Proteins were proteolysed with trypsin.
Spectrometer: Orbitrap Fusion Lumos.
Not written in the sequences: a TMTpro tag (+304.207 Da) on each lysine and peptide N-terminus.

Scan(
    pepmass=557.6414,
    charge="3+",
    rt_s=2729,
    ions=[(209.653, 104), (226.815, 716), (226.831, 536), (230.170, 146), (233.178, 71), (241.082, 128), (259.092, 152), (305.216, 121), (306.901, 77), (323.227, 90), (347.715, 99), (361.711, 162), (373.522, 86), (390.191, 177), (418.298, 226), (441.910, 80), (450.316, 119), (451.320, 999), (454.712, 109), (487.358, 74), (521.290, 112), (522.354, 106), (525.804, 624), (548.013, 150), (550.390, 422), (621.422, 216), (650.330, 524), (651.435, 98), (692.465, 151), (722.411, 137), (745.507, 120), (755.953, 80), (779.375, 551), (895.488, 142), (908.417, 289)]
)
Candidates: {"DTEEEAAAVK": "secure"}
Modified residues: only the fixed ones | Cleavages seen: 8 of 9 | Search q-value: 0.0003 | Measured neutral mass: 1669.902 Da | Residues whose order the peaks leave open: D1-T2
Annotation: {"241.082": "internal EE-H2O", "259.092": "internal EE", "305.216": "cleaved tag", "451.320": "y(1)", "521.290": "b(2)", "550.390": "y(2)", "621.422": "y(3)", "650.330": "b(3)", "692.465": "y(4)", "779.375": "b(4)", "908.417": "b(5)"}